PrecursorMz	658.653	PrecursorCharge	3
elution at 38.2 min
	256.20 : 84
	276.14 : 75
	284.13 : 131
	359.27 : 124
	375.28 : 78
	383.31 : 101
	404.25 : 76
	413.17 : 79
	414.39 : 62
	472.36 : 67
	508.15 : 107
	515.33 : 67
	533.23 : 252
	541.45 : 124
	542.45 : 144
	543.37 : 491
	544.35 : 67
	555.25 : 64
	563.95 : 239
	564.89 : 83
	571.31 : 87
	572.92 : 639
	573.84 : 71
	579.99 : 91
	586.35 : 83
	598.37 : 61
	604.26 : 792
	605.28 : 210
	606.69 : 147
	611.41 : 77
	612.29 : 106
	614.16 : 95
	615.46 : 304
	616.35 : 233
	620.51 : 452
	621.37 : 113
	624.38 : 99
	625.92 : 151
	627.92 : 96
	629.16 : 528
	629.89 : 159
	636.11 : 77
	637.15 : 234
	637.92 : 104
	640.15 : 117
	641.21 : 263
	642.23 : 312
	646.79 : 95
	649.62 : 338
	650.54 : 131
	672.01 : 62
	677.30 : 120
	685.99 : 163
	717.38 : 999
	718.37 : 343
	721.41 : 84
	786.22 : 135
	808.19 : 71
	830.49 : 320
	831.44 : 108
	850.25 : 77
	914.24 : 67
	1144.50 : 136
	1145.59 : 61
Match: VTRDNAEDNEIIAEQEK
Estimated probability: 0.99
Bond coverage: 9 of 16 | Source protein: Uncharacterized membrane protein YubF (yubF, O32082) | Species: Bacillus subtilis
Identified fragments: y2 = 276.14 | y6++ = 359.27 | y3 = 404.25 | b4 = 472.36 | b9++ = 508.15 | y4-H2O = 515.33 | y4 = 533.23 | b10-H2O++ = 563.95 | b10++ = 572.92 | y5 = 604.26 | y5 iso1 = 605.28 | b11-H2O++ = 620.51 | y16+++ = 625.92 | b11++ = 629.16 | b12-NH3++ or b12-H2O++ = 677.30 | b12++ or y12-H2O++ = 685.99 | y6 = 717.38 | y6 iso1 = 718.37 | b13++ = 721.41 | b7 or b14++ = 786.22 | y7 = 830.49 | y7 iso1 = 831.44 | b10 = 1144.50 | b10 iso1 = 1145.59

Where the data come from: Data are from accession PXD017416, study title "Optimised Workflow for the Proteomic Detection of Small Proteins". Biological source: Bacillus subtilis subsp. subtilis str. 168. Experimental condition: strain: 168 trp+; material: cells; extract: Lys-C digest; method: LTQ Orbitrap Elite, CID. For these spectra the fragmentation method was CID. Fragments were measured at unit resolution, so match them within 0.5 m/z.